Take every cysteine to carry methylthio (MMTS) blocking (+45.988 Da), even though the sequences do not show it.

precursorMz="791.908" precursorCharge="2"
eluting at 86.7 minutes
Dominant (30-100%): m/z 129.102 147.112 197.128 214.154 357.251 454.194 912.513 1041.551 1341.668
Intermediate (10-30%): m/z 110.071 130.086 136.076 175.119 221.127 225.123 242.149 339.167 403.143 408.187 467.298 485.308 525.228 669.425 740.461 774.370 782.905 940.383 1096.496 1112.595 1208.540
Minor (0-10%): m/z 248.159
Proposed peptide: QLNDAEGDAALQPLK - 0.99
Molecular formula: C67H111N19O25
Calculated monoisotopic mass: 1581.7999 Da
Explained intensity: 81%
Cleavages seen: 9 of 14
Protein: Protein SLA2 (SLA2, P33338)
Location: 211-225
Observed mass: 1581.801 Da
Fragment assignments: 147.112 = y1; 357.251 = y3; 485.308 = y4; 669.425 = y6; 740.461 = y7; 912.513 = y9; 1041.551 = y10; 1112.595 = y11; 1341.668 = y13; 242.149 = b2; 129.102 = y1-H2O; 130.086 = y1-NH3; 467.298 = y4-H2O; 225.123 = b2-NH3; 339.167 = b3-NH3; 454.194 = b4-NH3; 525.228 = b5-NH3; 1208.540 = b12-H2O; 214.154 = a2; 782.905 = p-H2O++

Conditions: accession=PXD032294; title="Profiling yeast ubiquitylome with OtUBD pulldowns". Material from Saccharomyces cerevisiae was analysed. Recorded for this sample: material: whole cell lysate, affinity pulldown eluate; medium: YPD; time: mid-exponential phase. Enzymatic digestion was performed using trypsin. Measurements were performed with Q Exactive as the instrument.